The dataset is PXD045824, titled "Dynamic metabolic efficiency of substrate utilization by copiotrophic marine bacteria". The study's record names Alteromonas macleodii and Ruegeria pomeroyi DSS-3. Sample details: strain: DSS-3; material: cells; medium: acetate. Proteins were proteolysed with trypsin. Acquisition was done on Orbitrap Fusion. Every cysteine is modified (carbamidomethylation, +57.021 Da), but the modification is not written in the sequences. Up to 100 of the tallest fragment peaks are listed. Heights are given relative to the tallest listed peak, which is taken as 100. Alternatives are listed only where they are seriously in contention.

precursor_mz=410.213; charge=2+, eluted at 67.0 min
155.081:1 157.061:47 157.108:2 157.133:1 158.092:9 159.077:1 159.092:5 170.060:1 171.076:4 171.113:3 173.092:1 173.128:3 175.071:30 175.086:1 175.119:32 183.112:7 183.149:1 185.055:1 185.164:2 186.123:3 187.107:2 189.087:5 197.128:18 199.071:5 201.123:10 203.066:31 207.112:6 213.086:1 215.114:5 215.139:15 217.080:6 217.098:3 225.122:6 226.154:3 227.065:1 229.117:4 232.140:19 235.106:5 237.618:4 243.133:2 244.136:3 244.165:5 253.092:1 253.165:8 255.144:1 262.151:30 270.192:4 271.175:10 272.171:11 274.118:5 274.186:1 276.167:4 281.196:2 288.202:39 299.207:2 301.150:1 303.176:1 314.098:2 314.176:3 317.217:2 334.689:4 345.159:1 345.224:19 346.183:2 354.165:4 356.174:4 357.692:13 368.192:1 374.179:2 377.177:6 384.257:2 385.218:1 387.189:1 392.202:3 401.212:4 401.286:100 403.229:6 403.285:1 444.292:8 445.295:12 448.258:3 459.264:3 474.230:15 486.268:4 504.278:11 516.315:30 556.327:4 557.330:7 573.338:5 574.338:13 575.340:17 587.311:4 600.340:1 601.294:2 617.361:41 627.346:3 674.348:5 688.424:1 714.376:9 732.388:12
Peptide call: SDTDLRL
Certainty: confident
PTMs: none | Chemical formula: C33H58N10O14 | Share of listed intensity explained: 40% | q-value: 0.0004
Ions assigned: a2 (175.071), b2-H2O (185.055), b2 (203.066), y2-H2O (270.192), y2-NH3 (271.175), y2 (288.202), y6-H2O++ (357.692), y3-NH3 (384.257), internal DLR (385.218), precursor-H2O++ (401.212), y3 (401.286), internal TDLR (486.268), y4 (516.315), y5-NH3 (600.340), y5 (617.361), y6-H2O (714.376), y6 (732.388)